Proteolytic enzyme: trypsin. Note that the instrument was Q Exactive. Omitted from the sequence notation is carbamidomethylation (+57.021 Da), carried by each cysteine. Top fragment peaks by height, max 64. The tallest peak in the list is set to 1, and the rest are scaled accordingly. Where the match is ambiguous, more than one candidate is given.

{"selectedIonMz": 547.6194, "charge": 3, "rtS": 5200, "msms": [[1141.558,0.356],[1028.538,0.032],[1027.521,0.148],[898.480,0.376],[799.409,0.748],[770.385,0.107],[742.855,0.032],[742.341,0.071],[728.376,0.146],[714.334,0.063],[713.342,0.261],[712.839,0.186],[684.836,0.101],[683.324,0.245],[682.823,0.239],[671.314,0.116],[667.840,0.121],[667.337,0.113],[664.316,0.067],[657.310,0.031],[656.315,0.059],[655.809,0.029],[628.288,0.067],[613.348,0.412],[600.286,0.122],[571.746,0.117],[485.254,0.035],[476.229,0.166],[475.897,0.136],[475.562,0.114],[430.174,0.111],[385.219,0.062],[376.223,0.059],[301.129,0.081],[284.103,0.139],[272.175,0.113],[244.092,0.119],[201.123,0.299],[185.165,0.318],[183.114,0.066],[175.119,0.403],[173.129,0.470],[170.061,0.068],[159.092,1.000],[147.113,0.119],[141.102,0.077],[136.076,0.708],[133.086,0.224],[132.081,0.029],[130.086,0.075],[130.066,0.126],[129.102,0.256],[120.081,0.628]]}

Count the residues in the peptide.
13 residues.

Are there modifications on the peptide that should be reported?
Nope.

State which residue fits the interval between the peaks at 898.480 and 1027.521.
Difference 129.041, in line with glutamate (E) (residue mass 129.043).

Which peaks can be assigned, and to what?
147.11 y1+, 613.35 y4+, 728.38 y5+, 799.41 y6+, 898.48 y7+, 1027.52 y8+, 1141.56 y9+, 201.12 b2+, 129.10 y1-H2O+, 130.09 y1-NH3+, 655.81 y10-NH3++, 183.11 b2-H2O+, 173.13 a2+, 244.09 internal-NE, 301.13 internal-WN, 430.17 internal-WNE, 120.08 imm(F), 136.08 imm(Y), 159.09 imm(W)

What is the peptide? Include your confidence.
#1 LSIWNEVADFYRK | high

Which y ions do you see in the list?
y1, y4, y5, y6, y7, y8 and y9.

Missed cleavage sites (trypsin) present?
1, C-terminal to R12.